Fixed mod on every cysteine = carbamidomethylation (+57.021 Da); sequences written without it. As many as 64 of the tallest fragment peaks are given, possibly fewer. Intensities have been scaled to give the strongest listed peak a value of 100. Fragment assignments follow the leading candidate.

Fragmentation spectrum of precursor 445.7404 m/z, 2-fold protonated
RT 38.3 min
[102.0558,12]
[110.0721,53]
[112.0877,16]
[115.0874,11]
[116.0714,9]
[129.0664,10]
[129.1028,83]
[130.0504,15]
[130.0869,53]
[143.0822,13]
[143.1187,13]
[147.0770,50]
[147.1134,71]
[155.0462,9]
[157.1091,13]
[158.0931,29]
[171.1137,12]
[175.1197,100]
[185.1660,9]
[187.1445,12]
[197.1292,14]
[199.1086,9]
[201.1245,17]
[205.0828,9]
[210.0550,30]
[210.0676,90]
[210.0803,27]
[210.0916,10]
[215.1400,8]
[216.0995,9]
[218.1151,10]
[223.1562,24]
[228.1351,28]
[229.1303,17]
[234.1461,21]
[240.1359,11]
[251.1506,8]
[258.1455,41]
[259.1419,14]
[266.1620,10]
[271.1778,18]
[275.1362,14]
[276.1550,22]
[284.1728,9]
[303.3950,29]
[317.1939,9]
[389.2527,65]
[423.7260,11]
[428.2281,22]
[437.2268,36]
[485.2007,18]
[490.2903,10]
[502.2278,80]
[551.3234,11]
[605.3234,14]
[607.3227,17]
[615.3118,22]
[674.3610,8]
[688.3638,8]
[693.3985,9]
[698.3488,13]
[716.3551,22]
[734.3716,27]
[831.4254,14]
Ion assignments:
175.1197 y1
389.2527 y3
605.3234 y5
734.3716 y6
502.2278 b4
615.3118 b5
716.3551 b6
157.1091 y1-H2O
158.0931 y1-NH3
259.1419 y2-NH3
485.2007 b4-NH3
698.3488 b6-H2O
688.3638 a6
437.2268 p-NH3^2+
102.0558 Imm-E
112.0877 Imm-R-NH3
Peptide: RETDLTR
Match confidence: very high
Formula: C35H63N13O14; Monoisotopic mass: 889.4617 Da; Explained intensity: 32%; Observed mass: 889.466 Da; Residues whose order the peaks leave open: T3-D4

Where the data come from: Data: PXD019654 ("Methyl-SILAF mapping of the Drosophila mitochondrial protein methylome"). Species of origin: Drosophila melanogaster. Digestion protease: trypsin. The data were collected using HCD fragmentation.